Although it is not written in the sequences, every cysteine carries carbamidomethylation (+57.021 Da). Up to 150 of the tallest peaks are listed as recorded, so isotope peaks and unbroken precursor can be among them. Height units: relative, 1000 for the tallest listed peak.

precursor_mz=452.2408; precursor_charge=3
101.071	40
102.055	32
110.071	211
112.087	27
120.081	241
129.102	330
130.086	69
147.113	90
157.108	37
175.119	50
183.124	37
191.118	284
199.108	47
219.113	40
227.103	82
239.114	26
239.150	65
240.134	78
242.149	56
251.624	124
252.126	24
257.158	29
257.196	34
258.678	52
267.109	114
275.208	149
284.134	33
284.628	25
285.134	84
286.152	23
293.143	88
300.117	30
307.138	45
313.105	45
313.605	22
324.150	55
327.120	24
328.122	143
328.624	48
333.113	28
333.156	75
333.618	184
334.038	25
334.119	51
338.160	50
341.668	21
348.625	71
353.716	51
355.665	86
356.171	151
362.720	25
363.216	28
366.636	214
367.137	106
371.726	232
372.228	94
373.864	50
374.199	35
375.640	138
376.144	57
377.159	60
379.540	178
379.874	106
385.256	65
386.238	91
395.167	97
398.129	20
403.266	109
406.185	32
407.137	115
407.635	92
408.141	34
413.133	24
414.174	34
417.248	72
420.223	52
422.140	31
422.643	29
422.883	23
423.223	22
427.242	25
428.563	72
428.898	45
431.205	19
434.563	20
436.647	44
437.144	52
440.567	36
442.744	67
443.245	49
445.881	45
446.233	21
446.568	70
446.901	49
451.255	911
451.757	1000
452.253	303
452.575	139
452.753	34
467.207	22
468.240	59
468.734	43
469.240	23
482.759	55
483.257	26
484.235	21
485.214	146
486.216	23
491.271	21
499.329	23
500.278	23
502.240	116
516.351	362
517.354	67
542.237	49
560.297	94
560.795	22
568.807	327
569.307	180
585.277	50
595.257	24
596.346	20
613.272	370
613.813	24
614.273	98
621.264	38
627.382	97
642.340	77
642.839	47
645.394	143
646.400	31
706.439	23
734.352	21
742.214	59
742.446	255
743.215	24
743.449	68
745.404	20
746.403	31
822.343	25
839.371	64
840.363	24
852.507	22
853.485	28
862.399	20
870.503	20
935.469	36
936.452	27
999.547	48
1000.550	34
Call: AFHEQPELQKK, 99%
Calculated monoisotopic mass: 1353.7041 Da | Neutral mass: 1353.701 Da
Fragment assignments:
613.272,b5
516.351,y4
129.102,y1-H2O
568.807,y9^2
191.118,a2
742.446,y6
120.081,imm(F)
371.726,y6^2
110.071,imm(H)
569.307,y9^2+i
379.540,y9^3
356.171,b3
275.208,y2
485.214,b4
645.394,y5
267.109,internal HE
403.266,y3
379.874,y9^3+i
614.273,b5+i
627.382,y5-H2O
395.167,internal HEQ
372.228,y6^2+i
560.297,y9-NH3^2
386.238,y3-NH3
147.113,y1
355.665,b6^2
285.134,internal FH
227.103,internal PE
642.340,y10^2
428.563,y10^3
446.568,precursor-NH3^3
130.086,y1-NH3
743.449,y6+i
517.354,y4+i
385.256,y3-H2O
839.371,b7
377.159,internal HEQ-H2O
242.149,internal LQ
258.678,y4^2
585.277,a5
338.160,b3-H2O
542.237,internal FHEQ
446.901,precursor-NH3^3+i
999.547,y8
642.839,y10^2+i
199.108,internal PE-CO
428.898,y10^3+i
307.138,b5^2
219.113,b2
101.071,imm(Q)
257.196,y2-H2O
1000.550,y8+i
414.174,internal FHE
102.055,imm(E)
646.400,y5+i
257.158,internal QK
853.485,y7-NH3
363.216,y6-NH3^2
239.114,internal HE-CO
362.720,y6-H2O^2
822.343,b7-NH3
427.242,y7-NH3^2
595.257,b5-H2O
486.216,b4+i
499.329,y4-NH3
500.278,y8^2
560.795,y9-NH3^2+i
467.207,b4-H2O
491.271,y8-H2O^2
870.503,y7

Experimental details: The sample was taken from Homo sapiens. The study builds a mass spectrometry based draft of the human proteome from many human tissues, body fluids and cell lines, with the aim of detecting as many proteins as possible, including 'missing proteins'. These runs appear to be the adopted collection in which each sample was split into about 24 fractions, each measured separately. Fragmented by HCD.